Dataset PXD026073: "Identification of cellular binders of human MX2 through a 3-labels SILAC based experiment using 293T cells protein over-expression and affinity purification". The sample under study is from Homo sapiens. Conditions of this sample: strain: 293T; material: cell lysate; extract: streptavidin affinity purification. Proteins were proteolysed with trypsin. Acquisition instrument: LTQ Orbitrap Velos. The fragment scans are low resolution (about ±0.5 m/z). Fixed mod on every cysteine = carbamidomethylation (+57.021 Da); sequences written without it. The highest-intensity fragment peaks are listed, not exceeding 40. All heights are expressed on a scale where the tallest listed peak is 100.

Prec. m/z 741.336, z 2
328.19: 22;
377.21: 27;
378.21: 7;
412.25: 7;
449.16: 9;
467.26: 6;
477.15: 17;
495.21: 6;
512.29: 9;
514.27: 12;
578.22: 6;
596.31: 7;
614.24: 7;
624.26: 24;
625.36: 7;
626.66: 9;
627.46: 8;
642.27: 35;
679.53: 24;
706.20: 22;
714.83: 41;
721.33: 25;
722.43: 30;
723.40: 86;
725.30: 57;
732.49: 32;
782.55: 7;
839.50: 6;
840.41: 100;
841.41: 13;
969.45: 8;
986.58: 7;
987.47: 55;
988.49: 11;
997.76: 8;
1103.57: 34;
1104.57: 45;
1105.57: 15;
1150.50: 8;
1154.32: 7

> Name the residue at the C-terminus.
The residue is arginine (R).

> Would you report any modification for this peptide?
Reportable modification: yes; a heavy SILAC label on R12.

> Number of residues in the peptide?
Residues: 12.

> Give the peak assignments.
y2+ +FR(+6.02) (328.19), y4+ +GE (514.27), y7+ +TPQ (840.41), y8+ +F (987.47), y9+ +Y (1150.50), b4+ (495.21), b10+ (1154.32), y6-H2O+ (721.33), y8-H2O+ (969.45), b4-H2O+ (477.15), b6-H2O+ (725.30), a4+ (467.26), a5+ (614.24), b5-H2O+ or y5-H2O+ (624.26), y5+ or b5+ (642.27), precursor-H2O++ (732.49), y7+ 13C (841.41), y8+ 13C (988.49)

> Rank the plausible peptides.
{"ESDYFTPQGEFR(+6.02)": 0.99}

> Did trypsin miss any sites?
None were missed.

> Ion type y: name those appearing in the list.
y2, y4, y7, y8 and y9.

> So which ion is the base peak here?
m/z 840.41 is assigned as y7+, that is, the last 7 residues (TPQGEFR), charge 1+.

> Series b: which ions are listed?
b4 and b10.